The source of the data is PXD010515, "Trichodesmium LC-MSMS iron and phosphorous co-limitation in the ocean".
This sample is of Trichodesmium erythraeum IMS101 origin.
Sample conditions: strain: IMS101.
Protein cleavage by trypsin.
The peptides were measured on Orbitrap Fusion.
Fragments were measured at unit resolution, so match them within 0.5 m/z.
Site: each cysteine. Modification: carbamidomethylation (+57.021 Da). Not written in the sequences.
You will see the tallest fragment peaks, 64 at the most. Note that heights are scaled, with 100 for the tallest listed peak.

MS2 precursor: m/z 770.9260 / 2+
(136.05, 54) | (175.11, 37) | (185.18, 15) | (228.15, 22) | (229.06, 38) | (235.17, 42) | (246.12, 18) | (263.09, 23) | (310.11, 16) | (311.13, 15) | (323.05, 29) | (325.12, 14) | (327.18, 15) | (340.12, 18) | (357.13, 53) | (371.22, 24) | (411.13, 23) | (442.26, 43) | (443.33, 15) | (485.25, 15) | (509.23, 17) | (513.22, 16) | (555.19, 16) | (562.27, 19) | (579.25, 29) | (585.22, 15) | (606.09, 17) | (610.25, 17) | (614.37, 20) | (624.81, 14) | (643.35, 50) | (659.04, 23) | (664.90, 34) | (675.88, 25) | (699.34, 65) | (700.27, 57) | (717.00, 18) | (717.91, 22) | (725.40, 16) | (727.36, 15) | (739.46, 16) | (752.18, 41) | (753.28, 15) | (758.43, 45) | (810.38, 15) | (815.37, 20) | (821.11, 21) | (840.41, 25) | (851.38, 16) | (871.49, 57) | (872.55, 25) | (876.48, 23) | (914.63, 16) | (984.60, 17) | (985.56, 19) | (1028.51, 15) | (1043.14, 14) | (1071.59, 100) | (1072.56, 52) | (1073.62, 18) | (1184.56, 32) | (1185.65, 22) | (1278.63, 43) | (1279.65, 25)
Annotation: y9 (1071.59); y7 (871.49); b3 (357.13); y9 13C (1072.56); y5 (643.35); y6 (758.43); a4 (442.26); b2 (229.06); y1 (175.11); y10 (1184.56); y7 13C (872.55); y10 13C (1185.65); b3-NH3 (340.12); y8 (984.60)
What it could be:
1. NNQLSIIDNQLIR [very high, 99%]
Mods: none
Theoretical neutral mass: 1539.8369 Da
Precursor error: +0.4 ppm
Share of listed intensity explained: 34%
Backbone bonds with an ion: 8 of 12
Measured neutral mass: 1539.837 Da
Order taken from the database: N9-I12